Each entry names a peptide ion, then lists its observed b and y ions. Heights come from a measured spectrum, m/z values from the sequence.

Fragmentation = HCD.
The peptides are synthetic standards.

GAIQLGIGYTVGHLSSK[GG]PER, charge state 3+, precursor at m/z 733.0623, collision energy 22
x 242.150 i 160 annotation b3
x 370.208 i 100 annotation b4
x 401.214 i 10 annotation y3
x 483.293 i 180 annotation b5
x 540.314 i 40 annotation b6
x 562.794 i 30 annotation y9^2
x 653.398 i 80 annotation b7
x 662.852 i 30 annotation y11^2
x 710.420 i 20 annotation b8
x 744.384 i 80 annotation y12^2
x 772.894 i 360 annotation y13^2
x 817.416 i 10 annotation y6
x 829.436 i 120 annotation y14^2
x 857.947 i 999 annotation y15^2
x 914.489 i 490 annotation y16^2
x 978.518 i 250 annotation y17^2
x 1035.061 i 20 annotation y18^2

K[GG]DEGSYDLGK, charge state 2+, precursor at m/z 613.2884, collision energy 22
x 147.113 i 140 annotation y1
x 204.134 i 649 annotation y2
x 317.218 i 689 annotation y3
x 358.172 i 559 annotation b2
x 432.245 i 210 annotation y4
x 487.215 i 290 annotation b3
x 595.309 i 420 annotation y5
x 682.341 i 150 annotation y6
x 739.362 i 619 annotation y7
x 794.332 i 130 annotation b6
x 868.405 i 999 annotation y8
x 909.358 i 599 annotation b7
x 983.432 i 480 annotation y9
x 1022.443 i 559 annotation b8
x 1079.464 i 240 annotation b9

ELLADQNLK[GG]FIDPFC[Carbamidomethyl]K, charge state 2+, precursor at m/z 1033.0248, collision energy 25
x 147.113 i 20 annotation y1
x 243.134 i 120 annotation b2
x 307.143 i 110 annotation y2
x 356.218 i 100 annotation b3
x 427.255 i 50 annotation b4
x 454.212 i 30 annotation y3
x 542.282 i 60 annotation b5
x 551.265 i 999 annotation y4
x 666.292 i 390 annotation y5
x 670.341 i 50 annotation b6
x 762.387 i 30 annotation y11^2
x 779.376 i 130 annotation y6
x 784.384 i 90 annotation b7
x 819.901 i 60 annotation y12^2
x 855.419 i 140 annotation y13^2
x 897.468 i 140 annotation b8
x 911.961 i 150 annotation y14^2
x 926.444 i 390 annotation y7
x 968.503 i 20 annotation y15^2
x 1139.605 i 140 annotation b9
x 1168.582 i 210 annotation y8
x 1281.666 i 90 annotation y9
x 1286.674 i 60 annotation b10
x 1395.709 i 100 annotation y10
x 1399.758 i 90 annotation b11
x 1514.785 i 180 annotation b12
x 1523.767 i 60 annotation y11
x 1638.794 i 80 annotation y12
x 1709.832 i 50 annotation y13
x 1758.906 i 10 annotation b14
x 1822.916 i 10 annotation y14

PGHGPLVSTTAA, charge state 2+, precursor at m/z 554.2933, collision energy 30
x 155.081 i 65 annotation b2
x 161.092 i 590 annotation y2
x 262.140 i 262 annotation y3
x 280.153 i 33 annotation b6^2
x 292.140 i 98 annotation b3
x 329.687 i 229 annotation b7^2
x 349.162 i 147 annotation b4
x 363.187 i 65 annotation y4
x 373.203 i 262 annotation b8^2
x 423.727 i 180 annotation b9^2
x 450.219 i 98 annotation y5
x 474.251 i 279 annotation b10^2
x 509.769 i 115 annotation b11^2
x 549.288 i 33 annotation y6
x 559.299 i 360 annotation b6
x 658.367 i 999 annotation b7
x 745.399 i 262 annotation b8
x 759.425 i 33 annotation y8
x 816.446 i 33 annotation y9
x 846.447 i 197 annotation b9
x 947.495 i 246 annotation b10

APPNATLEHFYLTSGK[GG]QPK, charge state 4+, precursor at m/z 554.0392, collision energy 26
x 147.113 i 40 annotation y1
x 169.097 i 230 annotation b2
x 244.166 i 100 annotation y2
x 307.685 i 20 annotation y4^2
x 336.195 i 30 annotation y5^2
x 372.224 i 10 annotation y3
x 379.711 i 40 annotation y6^2
x 430.235 i 40 annotation y7^2
x 539.769 i 30 annotation b10^2
x 554.626 i 230 annotation y13^3
x 568.309 i 20 annotation y9^2
x 614.362 i 30 annotation y4
x 621.301 i 60 annotation b11^2
x 641.843 i 20 annotation y10^2
x 665.362 i 20 annotation b7
x 671.383 i 110 annotation y5
x 677.843 i 50 annotation b12^2
x 682.353 i 999 annotation y17^3
x 710.373 i 40 annotation y11^2
x 714.704 i 70 annotation y18^3
x 728.367 i 20 annotation b13^2
x 758.416 i 190 annotation y6
x 774.894 i 50 annotation y12^2
x 831.436 i 30 annotation y13^2
x 859.463 i 120 annotation y7
x 881.960 i 40 annotation y14^2
x 917.478 i 80 annotation y15^2
x 972.547 i 40 annotation y8
x 974.500 i 80 annotation y16^2
x 1135.611 i 40 annotation y9

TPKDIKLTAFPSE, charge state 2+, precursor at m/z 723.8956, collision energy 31
x 148.060 i 20 annotation y1
x 199.108 i 60 annotation b2
x 235.092 i 100 annotation y2
x 327.203 i 40 annotation b3
x 332.145 i 999 annotation y3
x 442.230 i 50 annotation b4
x 479.214 i 120 annotation y4
x 484.792 i 10 annotation b9^2
x 555.314 i 60 annotation b5
x 558.327 i 70 annotation b10^2
x 606.853 i 60 annotation b11^2
x 624.845 i 60 annotation y11^2
x 650.369 i 50 annotation b12^2
x 651.298 i 10 annotation y6
x 673.372 i 60 annotation y12^2
x 683.409 i 20 annotation b6
x 796.493 i 40 annotation b7
x 892.477 i 30 annotation y8
x 897.540 i 30 annotation b8
x 968.578 i 60 annotation b9
x 1005.562 i 20 annotation y9
x 1115.646 i 350 annotation b10
x 1120.589 i 30 annotation y10
x 1248.683 i 20 annotation y11

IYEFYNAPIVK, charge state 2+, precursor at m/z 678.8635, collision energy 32
x 147.113 i 180 annotation y1
x 246.181 i 220 annotation y2
x 277.155 i 779 annotation b2
x 359.265 i 20 annotation y3
x 402.734 i 20 annotation y7^2
x 406.197 i 270 annotation b3
x 456.318 i 999 annotation y4
x 476.269 i 20 annotation y8^2
x 527.355 i 300 annotation y5
x 553.266 i 20 annotation b4
x 641.398 i 400 annotation y6
x 804.461 i 559 annotation y7
x 901.409 i 20 annotation b7
x 951.530 i 609 annotation y8
x 1080.572 i 709 annotation y9
x 1111.546 i 10 annotation b9
x 1243.636 i 200 annotation y10

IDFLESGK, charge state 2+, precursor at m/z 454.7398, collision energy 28
x 147.113 i 80 annotation y1
x 204.134 i 40 annotation y2
x 229.118 i 300 annotation b2
x 291.166 i 220 annotation y3
x 340.684 i 20 annotation y6^2
x 376.187 i 70 annotation b3
x 420.209 i 220 annotation y4
x 533.293 i 250 annotation y5
x 680.361 i 849 annotation y6
x 795.388 i 999 annotation y7

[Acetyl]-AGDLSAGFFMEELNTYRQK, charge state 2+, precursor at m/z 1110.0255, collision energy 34
x 147.113 i 20 annotation y1
x 171.076 i 80 annotation b2
x 275.171 i 30 annotation y2
x 286.103 i 999 annotation b3
x 399.187 i 749 annotation b4
x 431.272 i 140 annotation y3
x 486.219 i 380 annotation b5
x 557.257 i 110 annotation b6
x 594.336 i 130 annotation y4
x 614.278 i 509 annotation b7
x 656.322 i 30 annotation y10^2
x 695.383 i 150 annotation y5
x 729.856 i 60 annotation y11^2
x 761.346 i 110 annotation b8
x 803.390 i 40 annotation y12^2
x 809.426 i 250 annotation y6
x 831.901 i 90 annotation y13^2
x 867.419 i 70 annotation y14^2
x 908.415 i 40 annotation b9
x 910.935 i 70 annotation y15^2
x 922.510 i 220 annotation y7
x 967.477 i 60 annotation y16^2
x 1051.553 i 210 annotation y8
x 1053.502 i 30 annotation y18^2
x 1180.596 i 280 annotation y9
x 1311.636 i 300 annotation y10
x 1458.705 i 320 annotation y11
x 1605.773 i 110 annotation y12
x 1662.794 i 210 annotation y13
x 1733.832 i 80 annotation y14
x 1820.864 i 70 annotation y15